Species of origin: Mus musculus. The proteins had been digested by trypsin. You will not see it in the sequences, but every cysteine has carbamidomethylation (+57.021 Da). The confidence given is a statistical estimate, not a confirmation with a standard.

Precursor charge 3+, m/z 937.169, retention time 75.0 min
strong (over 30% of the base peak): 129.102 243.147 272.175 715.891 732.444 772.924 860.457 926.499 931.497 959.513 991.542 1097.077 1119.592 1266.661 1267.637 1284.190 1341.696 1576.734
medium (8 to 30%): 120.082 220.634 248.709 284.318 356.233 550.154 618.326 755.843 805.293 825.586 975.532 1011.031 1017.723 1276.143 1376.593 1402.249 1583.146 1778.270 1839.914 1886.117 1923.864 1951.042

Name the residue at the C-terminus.
It is arginine (R).

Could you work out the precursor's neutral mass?
(m/z − 1.00728) × 3 = 2808.485 Da.

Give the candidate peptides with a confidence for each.
#1 KNLFDELVLDKDLFQCVSFIIPR	99%

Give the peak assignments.
mz,ion
120.082,immonium F
243.147,b2
272.175,y2
356.233,b3
618.326,b5
715.891,b12++
732.444,y6
860.457,b7
931.497,prec-NH3+++
959.513,b8
975.532,y16++
991.542,y8
1119.592,y9
1266.661,y10
1284.190,y21++

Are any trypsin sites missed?
2 altogether: after K1 and K11.

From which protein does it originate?
Murinoglobulin-1 (Mug1, P28665), residues 71 to 93.

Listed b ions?
b2, b3, b5, b7, b8 and b12.